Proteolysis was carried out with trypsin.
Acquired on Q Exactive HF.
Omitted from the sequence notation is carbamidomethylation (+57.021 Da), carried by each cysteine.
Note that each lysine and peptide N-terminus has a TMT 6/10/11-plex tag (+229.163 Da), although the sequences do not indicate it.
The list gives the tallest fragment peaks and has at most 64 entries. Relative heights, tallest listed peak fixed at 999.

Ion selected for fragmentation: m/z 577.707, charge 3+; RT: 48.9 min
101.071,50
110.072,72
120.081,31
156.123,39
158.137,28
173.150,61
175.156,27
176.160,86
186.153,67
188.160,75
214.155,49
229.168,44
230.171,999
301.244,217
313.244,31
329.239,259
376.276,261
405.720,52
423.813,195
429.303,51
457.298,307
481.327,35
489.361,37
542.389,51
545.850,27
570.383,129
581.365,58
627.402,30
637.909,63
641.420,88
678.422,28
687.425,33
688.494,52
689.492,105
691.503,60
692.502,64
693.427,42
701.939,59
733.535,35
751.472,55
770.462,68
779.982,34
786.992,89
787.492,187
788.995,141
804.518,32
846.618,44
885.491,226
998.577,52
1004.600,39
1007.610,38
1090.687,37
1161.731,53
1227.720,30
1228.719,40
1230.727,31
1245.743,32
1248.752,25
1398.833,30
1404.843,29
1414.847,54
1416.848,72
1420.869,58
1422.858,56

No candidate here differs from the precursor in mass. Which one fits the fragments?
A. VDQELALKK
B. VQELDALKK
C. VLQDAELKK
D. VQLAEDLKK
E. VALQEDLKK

Option D. b and y ions matched in the spectrum: 9 for A, 11 for B, 12 for C, 19 for D and 14 for E.

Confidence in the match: 99%
Fragment annotation: imm. Q 101.071, cleaved tag 230.171, a1 301.244, b1 329.239, y1 376.276, y3^2+ 423.813, a2 429.303, b2 457.298, y4^2+ 481.327, a3 542.389, y5^2+ 545.850, b3 570.383, y6^2+ 581.365, y7^2+ 637.909, b4 641.420, b8^2+ 678.422, y8-NH3^2+ 693.427, y8^2+ 701.939, y2 733.535, b5 770.462, y3 846.618, b6 885.491, b7 998.577, y5 1090.687, y6 1161.731